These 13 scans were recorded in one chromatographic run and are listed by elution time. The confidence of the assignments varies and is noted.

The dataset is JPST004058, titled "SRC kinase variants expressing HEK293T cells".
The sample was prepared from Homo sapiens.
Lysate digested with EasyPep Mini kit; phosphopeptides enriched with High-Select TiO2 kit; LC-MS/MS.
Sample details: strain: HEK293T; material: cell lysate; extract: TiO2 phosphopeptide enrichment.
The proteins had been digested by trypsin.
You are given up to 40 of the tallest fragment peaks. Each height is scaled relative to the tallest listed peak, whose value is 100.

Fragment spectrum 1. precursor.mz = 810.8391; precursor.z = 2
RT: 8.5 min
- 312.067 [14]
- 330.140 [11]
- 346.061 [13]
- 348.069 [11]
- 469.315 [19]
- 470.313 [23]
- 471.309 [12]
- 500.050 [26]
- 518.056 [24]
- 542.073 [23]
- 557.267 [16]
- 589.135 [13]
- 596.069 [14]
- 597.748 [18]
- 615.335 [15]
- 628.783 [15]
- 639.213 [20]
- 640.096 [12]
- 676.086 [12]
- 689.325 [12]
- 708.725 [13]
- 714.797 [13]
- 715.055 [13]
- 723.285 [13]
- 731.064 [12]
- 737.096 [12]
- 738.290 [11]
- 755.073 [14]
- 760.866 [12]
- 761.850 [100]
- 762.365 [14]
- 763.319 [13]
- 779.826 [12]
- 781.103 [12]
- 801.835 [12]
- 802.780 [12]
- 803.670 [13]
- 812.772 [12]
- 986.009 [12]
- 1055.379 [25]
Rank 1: RAS(ph)EDTTSGS(ph)PPKK
Certainty: 0.40
Competing matches: RAS(ph)EDTTS(ph)GSPPKK (prob. 0.05)
The peaks do not settle the modification site.
Assigned peaks (top candidate):
469.315 y4+
639.213 b5+
761.850 precursor-H3PO4++
762.365 y7-H2O+
801.835 precursor-H2O++

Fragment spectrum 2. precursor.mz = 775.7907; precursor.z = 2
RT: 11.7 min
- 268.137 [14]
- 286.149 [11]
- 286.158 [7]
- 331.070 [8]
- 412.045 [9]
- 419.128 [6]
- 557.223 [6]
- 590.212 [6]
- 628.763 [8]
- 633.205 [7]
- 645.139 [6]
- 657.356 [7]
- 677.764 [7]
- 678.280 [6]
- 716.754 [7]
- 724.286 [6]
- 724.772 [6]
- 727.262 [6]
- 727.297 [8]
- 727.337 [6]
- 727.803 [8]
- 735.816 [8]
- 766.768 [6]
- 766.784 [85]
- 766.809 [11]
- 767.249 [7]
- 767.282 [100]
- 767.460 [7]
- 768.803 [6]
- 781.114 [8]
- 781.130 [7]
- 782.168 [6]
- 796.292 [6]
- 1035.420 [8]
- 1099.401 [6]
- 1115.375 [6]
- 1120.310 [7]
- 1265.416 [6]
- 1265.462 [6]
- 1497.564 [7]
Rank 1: ERPY(ph)EC(cam)AEC(cam)EK
Certainty: 0.90
Competing matches: none
Chemical formula: C59H92N17O26PS2; Theoretical neutral mass: 1549.5578 Da; Mass error: +5.8 ppm; Explained intensity: 51%; Organism: Homo sapiens; Residues whose order the peaks leave open: E1-R2, P3-E5, C6-E8, C9-K11
Assigned peaks:
268.137 b2-H2O+
286.149 b2+
633.205 y9++
766.784 precursor-H2O++
767.282 precursor-H2O++ 13C
796.292 y6+
1115.375 b8+
1265.416 y9+

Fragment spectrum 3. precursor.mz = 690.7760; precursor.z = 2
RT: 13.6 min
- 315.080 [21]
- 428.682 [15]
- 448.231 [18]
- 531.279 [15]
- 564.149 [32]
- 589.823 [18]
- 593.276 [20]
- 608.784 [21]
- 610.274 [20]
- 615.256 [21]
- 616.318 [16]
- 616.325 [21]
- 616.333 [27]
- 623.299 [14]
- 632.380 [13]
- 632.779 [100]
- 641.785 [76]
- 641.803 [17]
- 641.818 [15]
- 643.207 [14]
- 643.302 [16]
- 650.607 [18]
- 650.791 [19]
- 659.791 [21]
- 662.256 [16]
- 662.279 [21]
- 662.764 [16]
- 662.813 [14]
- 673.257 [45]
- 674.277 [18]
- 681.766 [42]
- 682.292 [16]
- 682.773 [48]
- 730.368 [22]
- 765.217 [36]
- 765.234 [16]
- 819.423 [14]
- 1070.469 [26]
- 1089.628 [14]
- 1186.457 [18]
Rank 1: GHSS(ph)DSNPAIC(cam)R
Certainty: 0.60
Competing matches: GHS(ph)SDSNPAIC(cam)R (prob. 0.30); GHSSDS(ph)NPAIC(cam)R (prob. 0.10)
The peaks do not settle the modification site.
Organism: Homo sapiens
Assigned peaks (top candidate):
448.231 y3+
564.149 b5+
616.325 y5+
641.785 precursor-H3PO4++
662.256 y11++
681.766 precursor-H2O++
730.368 y6+
765.217 b7+
1186.457 y10+

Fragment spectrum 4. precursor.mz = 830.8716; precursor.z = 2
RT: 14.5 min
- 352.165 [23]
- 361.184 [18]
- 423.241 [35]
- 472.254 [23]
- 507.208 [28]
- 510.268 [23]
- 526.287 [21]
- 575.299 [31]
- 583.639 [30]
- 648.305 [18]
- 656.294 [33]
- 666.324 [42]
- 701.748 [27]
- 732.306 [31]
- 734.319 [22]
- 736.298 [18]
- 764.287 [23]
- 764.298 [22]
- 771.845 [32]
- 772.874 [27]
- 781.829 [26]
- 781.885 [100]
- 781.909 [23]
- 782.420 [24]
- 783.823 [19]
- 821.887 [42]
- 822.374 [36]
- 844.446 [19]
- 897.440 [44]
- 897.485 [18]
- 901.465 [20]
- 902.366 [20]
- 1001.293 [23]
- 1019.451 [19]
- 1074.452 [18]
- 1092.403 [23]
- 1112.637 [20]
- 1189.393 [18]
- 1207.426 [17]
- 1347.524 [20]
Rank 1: VVSHSSS(ph)PVGGPEGER
Certainty: 0.75
Competing matches: VVSHSS(ph)SPVGGPEGER (prob. 0.10)
The peaks do not settle the modification site.
Organism: Homo sapiens
Assigned peaks (top candidate):
361.184 y3+
423.241 b4+
510.268 b5+
666.324 b7-H3PO4+
764.298 b7+
781.885 precursor-H3PO4++
897.440 y9+
1074.452 b11+

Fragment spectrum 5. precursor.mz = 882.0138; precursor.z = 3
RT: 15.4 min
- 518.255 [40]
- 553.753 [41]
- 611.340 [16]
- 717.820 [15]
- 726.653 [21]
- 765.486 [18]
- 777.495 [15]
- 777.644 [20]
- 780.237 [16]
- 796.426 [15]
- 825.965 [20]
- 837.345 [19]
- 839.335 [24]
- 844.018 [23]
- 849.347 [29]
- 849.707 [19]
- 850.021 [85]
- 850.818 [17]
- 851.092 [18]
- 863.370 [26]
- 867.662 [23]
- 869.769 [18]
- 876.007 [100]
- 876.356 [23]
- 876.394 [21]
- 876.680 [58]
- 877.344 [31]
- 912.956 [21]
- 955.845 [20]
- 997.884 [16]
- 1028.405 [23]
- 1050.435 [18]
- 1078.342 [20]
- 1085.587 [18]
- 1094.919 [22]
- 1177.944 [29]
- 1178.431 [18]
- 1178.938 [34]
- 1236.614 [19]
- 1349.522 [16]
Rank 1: EGEAAGGDHETESTS(ph)DKETDIDDR
Certainty: 0.25
Competing matches: EGEAAGGDHETES(ph)TSDKETDIDDR (prob. 0.20); EGEAAGGDHET(ph)ESTSDKETDIDDR (prob. 0.05); EGEAAGGDHETEST(ph)SDKETDIDDR (prob. 0.05)
The peaks do not settle the modification site.
Assigned peaks (top candidate):
518.255 y4+
553.753 y9++
849.347 precursor-H3PO4+++
863.370 y7+
876.007 precursor-H2O+++
955.845 b18++
1177.944 b22++

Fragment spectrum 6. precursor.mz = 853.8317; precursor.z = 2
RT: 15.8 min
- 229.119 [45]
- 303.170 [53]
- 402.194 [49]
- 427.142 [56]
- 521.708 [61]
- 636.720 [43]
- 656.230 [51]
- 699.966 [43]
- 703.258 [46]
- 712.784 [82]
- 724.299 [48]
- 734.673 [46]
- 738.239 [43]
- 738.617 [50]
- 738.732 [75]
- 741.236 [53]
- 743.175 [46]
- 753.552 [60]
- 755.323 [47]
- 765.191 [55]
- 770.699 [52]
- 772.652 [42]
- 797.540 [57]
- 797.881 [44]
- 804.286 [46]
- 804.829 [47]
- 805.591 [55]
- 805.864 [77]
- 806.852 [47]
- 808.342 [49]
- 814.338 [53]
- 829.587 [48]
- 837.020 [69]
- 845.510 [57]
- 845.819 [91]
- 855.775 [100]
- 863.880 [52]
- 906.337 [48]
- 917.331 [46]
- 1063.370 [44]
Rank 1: VEEC(cam)FHGENQY(ph)SK
Certainty: 0.60
Competing matches: VEEC(cam)FHGENQYS(ph)K (prob. 0.25)
The peaks do not settle the modification site.
Organism: Homo sapiens
Assigned peaks (top candidate):
229.119 b2+
521.708 y8++
804.286 y12++
804.829 precursor-H3PO4++

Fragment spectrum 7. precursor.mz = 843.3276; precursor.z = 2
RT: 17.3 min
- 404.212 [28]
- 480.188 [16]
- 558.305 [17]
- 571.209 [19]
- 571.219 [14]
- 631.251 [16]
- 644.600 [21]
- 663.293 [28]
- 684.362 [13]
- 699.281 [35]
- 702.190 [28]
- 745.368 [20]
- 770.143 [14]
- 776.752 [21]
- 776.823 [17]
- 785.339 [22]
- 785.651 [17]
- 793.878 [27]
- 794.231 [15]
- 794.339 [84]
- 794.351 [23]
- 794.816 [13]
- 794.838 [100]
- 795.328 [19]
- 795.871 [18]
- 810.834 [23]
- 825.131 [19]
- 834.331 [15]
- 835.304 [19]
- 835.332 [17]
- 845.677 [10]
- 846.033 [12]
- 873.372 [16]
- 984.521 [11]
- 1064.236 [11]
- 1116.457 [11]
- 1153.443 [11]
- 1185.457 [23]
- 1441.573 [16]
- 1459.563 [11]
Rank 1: GRY(ph)EITAEDS(ph)QEK
Certainty: 0.50
Competing matches: GRY(ph)EIT(ph)AEDSQEK (prob. 0.40)
The peaks do not settle the modification site.
Organism: Homo sapiens
Assigned peaks (top candidate):
404.212 y3+
571.209 y4+
699.281 b5+
794.339 precursor-H3PO4++
794.838 precursor-H3PO4++ 13C
834.331 precursor-H2O++
1441.573 b12-H3PO4+

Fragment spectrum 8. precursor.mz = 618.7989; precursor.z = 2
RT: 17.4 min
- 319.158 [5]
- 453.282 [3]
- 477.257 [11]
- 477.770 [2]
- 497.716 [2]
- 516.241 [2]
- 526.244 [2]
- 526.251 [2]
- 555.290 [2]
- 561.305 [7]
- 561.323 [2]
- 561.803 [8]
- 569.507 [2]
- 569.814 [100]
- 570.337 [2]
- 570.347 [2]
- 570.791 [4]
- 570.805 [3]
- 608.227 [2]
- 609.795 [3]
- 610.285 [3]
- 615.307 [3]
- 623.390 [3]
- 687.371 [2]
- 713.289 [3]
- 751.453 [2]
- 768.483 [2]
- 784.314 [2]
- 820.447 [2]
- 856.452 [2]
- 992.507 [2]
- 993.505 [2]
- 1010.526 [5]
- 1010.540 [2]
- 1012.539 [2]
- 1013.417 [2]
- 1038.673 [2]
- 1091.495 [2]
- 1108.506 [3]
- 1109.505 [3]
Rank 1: KGPGLAVQS(ph)GDK
Certainty: 0.90
Competing matches: none
Chemical formula: C49H86N15O20P; Theoretical neutral mass: 1235.5911 Da; Mass error: -6.4 ppm; Explained intensity: 76%; Organism: Homo sapiens; Residues whose order the peaks leave open: P3-L5, G10-K12
Assigned peaks:
319.158 y3+
453.282 b5+
477.257 y10-H3PO4++
516.241 y5-H3PO4+
526.244 y10++
569.814 precursor-H3PO4++
609.795 precursor-H2O++
610.285 precursor-NH3++
615.307 y6-H3PO4+
623.390 b7+
713.289 y6+
751.453 b8+
784.314 y7+
856.452 y9-H3PO4+
992.507 b11-H3PO4+
993.505 b11-H3PO4+ 13C
1010.526 y11-H3PO4+
1091.495 y11-NH3+
1108.506 y11+
1109.505 y11+ 13C

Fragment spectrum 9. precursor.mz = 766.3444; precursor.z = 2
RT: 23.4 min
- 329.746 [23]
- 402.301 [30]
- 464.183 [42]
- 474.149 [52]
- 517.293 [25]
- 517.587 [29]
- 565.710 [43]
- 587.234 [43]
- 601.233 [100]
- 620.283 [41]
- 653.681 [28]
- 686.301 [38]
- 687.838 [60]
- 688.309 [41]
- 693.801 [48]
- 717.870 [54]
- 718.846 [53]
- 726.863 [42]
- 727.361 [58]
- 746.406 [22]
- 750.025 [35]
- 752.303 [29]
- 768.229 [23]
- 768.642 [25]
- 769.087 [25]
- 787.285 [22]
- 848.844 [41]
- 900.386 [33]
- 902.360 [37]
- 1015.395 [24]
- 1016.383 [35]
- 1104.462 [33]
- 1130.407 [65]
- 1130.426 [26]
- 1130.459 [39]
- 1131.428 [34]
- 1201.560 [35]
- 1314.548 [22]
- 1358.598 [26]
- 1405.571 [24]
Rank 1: SGRQY(ph)DIDDAIAK
Certainty: 0.80
Competing matches: S(ph)GRQYDIDDAIAK (prob. 0.05)
The peaks do not settle the modification site.
Organism: Homo sapiens
Assigned peaks (top candidate):
517.293 y5+
565.710 b9++
601.233 b10++
787.285 b6+
1015.395 b8+
1130.407 b9+
1314.548 b11+

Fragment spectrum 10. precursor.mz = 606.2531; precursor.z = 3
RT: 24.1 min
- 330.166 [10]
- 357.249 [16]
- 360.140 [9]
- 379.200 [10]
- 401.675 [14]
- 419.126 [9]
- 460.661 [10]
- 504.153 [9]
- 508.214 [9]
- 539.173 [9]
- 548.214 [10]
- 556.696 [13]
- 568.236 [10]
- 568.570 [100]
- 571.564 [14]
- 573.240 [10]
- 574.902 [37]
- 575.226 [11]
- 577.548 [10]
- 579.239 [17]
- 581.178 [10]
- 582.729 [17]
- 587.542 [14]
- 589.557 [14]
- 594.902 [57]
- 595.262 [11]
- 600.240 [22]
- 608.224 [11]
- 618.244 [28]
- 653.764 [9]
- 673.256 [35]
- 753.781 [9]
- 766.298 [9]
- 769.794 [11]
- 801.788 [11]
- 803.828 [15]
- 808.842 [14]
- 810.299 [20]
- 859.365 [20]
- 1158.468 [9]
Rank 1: NPGNQAAY(ph)EHFETMK
Certainty: 0.90
Competing matches: none
Chemical formula: C75H110N21O28PS; Theoretical neutral mass: 1815.7288 Da; Mass error: +4.8 ppm; Explained intensity: 15%; Organism: Homo sapiens; Residues whose order the peaks leave open: P2-Q5, Y8-E12, T13-K15
Assigned peaks:
379.200 y3+
568.236 y14+++
582.729 y8++
600.240 precursor-H2O+++
618.244 y9++
653.764 y10++
766.298 y12-NH3++

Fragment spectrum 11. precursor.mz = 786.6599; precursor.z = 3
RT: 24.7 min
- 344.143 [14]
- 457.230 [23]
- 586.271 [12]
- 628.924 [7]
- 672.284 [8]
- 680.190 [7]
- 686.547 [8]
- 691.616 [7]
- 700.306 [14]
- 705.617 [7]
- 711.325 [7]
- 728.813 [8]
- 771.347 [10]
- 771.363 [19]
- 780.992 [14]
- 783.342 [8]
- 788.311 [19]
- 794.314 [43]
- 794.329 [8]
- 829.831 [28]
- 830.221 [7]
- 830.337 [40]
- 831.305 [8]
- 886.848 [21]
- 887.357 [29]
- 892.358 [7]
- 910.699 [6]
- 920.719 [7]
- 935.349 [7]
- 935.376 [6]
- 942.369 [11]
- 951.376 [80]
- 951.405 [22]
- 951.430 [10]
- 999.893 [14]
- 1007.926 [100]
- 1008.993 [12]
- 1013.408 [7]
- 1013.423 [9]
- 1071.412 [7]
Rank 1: DDIIENAPTTHTEEY(ph)SGEEK
Certainty: 0.85
Competing matches: none
Chemical formula: C95H145N24O44P; Theoretical neutral mass: 2356.9584 Da; Mass error: -0.2 ppm; Explained intensity: 67%; Organism: Homo sapiens; Residues whose order the peaks leave open: D1-I3, P8-K20
Assigned peaks:
344.143 b3+
457.230 b4+
586.271 b5+
672.284 y17+++
700.306 b6+
771.347 b7+
780.992 precursor-NH3+++
794.314 y13++
829.831 y14++
830.337 y14++ 13C
886.848 y15++
887.357 y15++ 13C
942.369 y16-H2O++
951.376 y16++
951.430 b9-H2O+
1007.926 y17++

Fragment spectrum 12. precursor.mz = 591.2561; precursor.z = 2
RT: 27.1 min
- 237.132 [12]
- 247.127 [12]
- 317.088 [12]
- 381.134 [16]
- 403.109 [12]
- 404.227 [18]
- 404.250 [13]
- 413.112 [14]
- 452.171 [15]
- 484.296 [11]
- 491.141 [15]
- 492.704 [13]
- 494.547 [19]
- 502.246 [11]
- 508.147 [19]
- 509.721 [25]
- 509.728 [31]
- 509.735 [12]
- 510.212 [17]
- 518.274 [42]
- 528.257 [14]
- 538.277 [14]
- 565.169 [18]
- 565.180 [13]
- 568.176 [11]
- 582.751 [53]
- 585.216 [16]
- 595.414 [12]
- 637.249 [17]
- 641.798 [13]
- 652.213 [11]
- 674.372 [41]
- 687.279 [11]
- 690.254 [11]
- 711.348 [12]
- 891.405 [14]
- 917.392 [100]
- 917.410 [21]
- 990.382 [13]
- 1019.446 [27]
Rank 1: YTY(ph)GVNAWK
Certainty: 0.99
Competing matches: none
Chemical formula: C53H73N12O17P; Theoretical neutral mass: 1180.4954 Da; Mass error: +1.9 ppm; Explained intensity: 41%; Organism: Homo sapiens; Residues whose order the peaks leave open: A7-K9
Assigned peaks:
404.227 y3+
508.147 b3+
509.721 y8++
518.274 y4+
565.169 b4+
582.751 precursor-NH3++
674.372 y6+
917.392 y7+

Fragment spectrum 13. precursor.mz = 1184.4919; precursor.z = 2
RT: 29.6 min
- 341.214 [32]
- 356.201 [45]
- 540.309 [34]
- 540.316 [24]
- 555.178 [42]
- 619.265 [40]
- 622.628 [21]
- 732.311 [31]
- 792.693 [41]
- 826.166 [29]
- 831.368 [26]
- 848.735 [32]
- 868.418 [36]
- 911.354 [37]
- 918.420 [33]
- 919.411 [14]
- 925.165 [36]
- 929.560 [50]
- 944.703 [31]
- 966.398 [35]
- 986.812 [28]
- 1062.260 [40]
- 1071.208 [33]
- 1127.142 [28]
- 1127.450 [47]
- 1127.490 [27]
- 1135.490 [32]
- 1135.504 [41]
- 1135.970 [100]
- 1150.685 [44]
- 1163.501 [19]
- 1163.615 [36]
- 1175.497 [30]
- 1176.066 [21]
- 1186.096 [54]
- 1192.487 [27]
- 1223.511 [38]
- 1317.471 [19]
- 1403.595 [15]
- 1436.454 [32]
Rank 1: VLQAQGS(ph)SDPEEESVLYS(ph)NR
Certainty: 0.40
Competing matches: VLQAQGSS(ph)DPEEESVLYS(ph)NR (prob. 0.35)
The peaks do not settle the modification site.
Assigned peaks (top candidate):
341.214 b3+
540.316 b5+
732.311 y5+
831.368 y6+
868.418 b9-H3PO4+
918.420 y7+
966.398 b9+
1135.504 precursor-H3PO4++
1175.497 precursor-H2O++
1192.487 b11+